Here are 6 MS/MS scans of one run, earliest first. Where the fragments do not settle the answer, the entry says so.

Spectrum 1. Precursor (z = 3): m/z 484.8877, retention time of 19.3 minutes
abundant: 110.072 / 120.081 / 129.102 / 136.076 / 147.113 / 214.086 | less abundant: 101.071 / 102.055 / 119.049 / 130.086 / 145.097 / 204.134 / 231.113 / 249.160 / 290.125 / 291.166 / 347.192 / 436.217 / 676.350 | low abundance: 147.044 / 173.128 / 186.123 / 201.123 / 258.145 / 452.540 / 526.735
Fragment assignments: 147.113 [y1+], 204.134 [y2+], 291.166 [y3+], 129.102 [y1-H2O+], 130.086 [y1-NH3+], 186.123 [a2+], 102.055 [E immonium]
Candidates:
#1 VNGC[Carbamidomethyl]STPLGM[Oxidation]ESGK | 50%
#2 VNGC[Carbamidomethyl]STP[Oxidation]LGMESGK | 10%
Observed mass: 1451.641 Da

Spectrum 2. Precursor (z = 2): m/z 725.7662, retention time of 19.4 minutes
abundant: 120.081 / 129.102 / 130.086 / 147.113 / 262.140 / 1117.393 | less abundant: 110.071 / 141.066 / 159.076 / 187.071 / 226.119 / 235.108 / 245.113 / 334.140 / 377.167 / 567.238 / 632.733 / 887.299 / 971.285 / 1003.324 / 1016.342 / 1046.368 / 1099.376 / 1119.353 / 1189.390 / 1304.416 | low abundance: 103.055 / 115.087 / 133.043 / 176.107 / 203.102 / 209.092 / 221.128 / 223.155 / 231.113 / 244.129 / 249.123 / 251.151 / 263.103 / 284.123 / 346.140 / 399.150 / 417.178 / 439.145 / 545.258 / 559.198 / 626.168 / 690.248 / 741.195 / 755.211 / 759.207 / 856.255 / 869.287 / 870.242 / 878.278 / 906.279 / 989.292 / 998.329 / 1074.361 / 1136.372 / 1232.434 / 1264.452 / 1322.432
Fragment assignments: 147.113 [y1+], 262.140 [y2+], 377.167 [y3+], 545.258 [y5+], 1016.342 [y8+], 1117.393 [y9+], 559.198 [y9++], 1264.452 [y10+], 632.733 [y10++], 690.248 [y11++], 187.071 [b2+], 334.140 [b3+], 906.279 [b7+], 1003.324 [b8+], 1074.361 [b9+], 1189.390 [b10+], 1304.416 [b11+], 129.102 [y1-H2O+], 130.086 [y1-NH3+], 244.129 [y2-H2O+], 245.113 [y2-NH3+], 998.329 [y8-H2O+], 1099.376 [y9-H2O+], 417.178 [b4-H2O+], 159.076 [a2+], 878.278 [a7+], 1046.368 [a9+], 221.128 [internal FT-CO], 231.113 [internal FT-H2O], 235.108 [internal DF-CO], 249.123 [internal FT], 263.103 [internal DF], 284.123 [internal PAD], 399.150 [internal PADD], 120.081 [F immonium], 133.043 [C(cam) immonium]
Candidates:
#1 ADFTEC[Carbamidomethyl]C[Carbamidomethyl]PADDK plus a sodium ion in place of a proton (+21.982 Da), site not determined | 90%
Observed mass: 1449.518 Da

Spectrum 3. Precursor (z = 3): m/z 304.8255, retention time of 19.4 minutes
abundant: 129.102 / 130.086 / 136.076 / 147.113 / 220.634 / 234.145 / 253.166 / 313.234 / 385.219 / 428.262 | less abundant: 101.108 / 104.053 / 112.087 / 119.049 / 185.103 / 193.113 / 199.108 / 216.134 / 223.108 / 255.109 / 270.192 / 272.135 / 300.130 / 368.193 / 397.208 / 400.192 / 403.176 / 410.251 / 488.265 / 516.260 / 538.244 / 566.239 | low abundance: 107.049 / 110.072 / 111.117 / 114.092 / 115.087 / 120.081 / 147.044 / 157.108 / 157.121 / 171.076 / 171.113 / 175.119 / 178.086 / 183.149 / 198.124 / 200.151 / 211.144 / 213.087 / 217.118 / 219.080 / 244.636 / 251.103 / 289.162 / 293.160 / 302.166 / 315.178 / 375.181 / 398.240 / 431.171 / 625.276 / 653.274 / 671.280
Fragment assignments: 147.113 [y1+], 397.208 [y3+], 199.108 [y3++], 671.280 [y5+], 400.192 [y6++], 516.260 [b4+], 315.178 [b5++], 129.102 [y1-H2O+], 130.086 [y1-NH3+], 653.274 [y5-H2O+], 488.265 [a4+], 101.108 [K immonium]
Candidates:
#1 LKNC[Carbamidomethyl]IDK and a sodium ion in place of a proton (+21.982 Da), position not fixed by the fragments | 90%
Observed mass: 911.455 Da

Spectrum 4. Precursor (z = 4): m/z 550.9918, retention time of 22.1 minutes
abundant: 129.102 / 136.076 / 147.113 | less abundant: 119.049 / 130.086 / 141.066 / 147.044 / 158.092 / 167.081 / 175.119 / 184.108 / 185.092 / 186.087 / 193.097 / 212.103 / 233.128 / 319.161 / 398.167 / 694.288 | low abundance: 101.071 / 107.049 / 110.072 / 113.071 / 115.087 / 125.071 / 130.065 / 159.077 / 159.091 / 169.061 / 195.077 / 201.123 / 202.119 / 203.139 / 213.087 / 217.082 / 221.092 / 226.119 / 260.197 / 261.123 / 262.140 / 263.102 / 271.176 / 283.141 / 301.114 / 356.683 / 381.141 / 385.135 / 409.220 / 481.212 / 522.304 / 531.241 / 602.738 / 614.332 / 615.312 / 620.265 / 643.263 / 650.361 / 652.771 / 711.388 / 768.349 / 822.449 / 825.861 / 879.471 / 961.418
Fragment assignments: -
Candidates: unassigned
Observed mass: 2199.938 Da

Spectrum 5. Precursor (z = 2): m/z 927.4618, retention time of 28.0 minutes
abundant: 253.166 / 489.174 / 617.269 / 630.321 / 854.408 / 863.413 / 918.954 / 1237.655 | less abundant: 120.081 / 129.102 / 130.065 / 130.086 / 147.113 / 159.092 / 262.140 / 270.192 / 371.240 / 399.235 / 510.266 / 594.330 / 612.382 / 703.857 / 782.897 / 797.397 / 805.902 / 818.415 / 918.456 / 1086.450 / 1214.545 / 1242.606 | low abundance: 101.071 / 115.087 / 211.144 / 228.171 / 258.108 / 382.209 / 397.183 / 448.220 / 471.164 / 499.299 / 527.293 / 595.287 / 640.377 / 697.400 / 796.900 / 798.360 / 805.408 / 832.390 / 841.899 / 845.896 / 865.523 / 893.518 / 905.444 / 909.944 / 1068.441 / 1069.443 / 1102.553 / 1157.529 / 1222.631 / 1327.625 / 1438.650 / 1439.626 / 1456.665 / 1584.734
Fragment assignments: 147.113 [y1+], 262.140 [y2+], 448.220 [y3+], 595.287 [y4+], 1157.529 [y9+], 1214.545 [y10+], 1327.625 [y11+], 1584.734 [y13+], 270.192 [b2+], 399.235 [b3+], 527.293 [b4+], 640.377 [b5+], 697.400 [b6+], 893.518 [b8+], 630.321 [b11++], 703.857 [b12++], 796.900 [b13++], 854.408 [b14++], 129.102 [y1-H2O+], 130.086 [y1-NH3+], 1438.650 [y12-NH3+], 253.166 [b2-NH3+], 382.209 [b3-NH3+], 510.266 [b4-NH3+], 1242.606 [b11-NH3+], 845.896 [b14-NH3++], 371.240 [a3+], 499.299 [a4+], 612.382 [a5+], 865.523 [a8+], 918.456 [precursor-H2O++], 918.954 [precursor-NH3++], 258.108 [internal EQ], 471.164 [internal D[Cation:Na]FW], 101.071 [Q immonium], 120.081 [F immonium], 159.092 [W immonium], 797.397 [b13++ isotope]
Candidates:
#1 LREQLGPVTQDFWDK with a sodium ion in place of a proton (+21.982 Da) (unlocalised) | 90%
Observed mass: 1852.909 Da

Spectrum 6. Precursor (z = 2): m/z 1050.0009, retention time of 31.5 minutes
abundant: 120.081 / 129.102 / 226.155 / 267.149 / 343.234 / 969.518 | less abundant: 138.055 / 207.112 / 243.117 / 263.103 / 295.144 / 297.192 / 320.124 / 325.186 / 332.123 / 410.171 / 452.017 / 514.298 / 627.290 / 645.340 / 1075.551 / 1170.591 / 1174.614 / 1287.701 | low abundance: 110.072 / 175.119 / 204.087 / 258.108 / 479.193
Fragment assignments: 343.234 [y3+], 514.298 [y5+], 645.340 [y6+], 969.518 [y10+], 1170.591 [y12+], 295.144 [b2+], 410.171 [b3+], 479.193 [b4-H2O+], 267.149 [a2+], 226.155 [internal PK], 263.103 [internal FD], 320.124 [internal FGD], 325.186 [internal PGAV], 120.081 [F immonium]
Candidates:
#1 FFDSFGDLSNPGAVMGNPKV | 90%
Bond coverage: 7 of 19 | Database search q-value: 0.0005 | Observed mass: 2097.987 Da | Order taken from the database: S4-L8, S9-N10, P11-V14, G16-N17, P18-V20

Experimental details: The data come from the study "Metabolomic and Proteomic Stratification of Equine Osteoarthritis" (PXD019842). Sample organism: Equus caballus. Sample conditions: material: synovial fluid; extract: ProteoMiner depleted. Proteolytic enzyme: trypsin. The measurements were made on Q Exactive.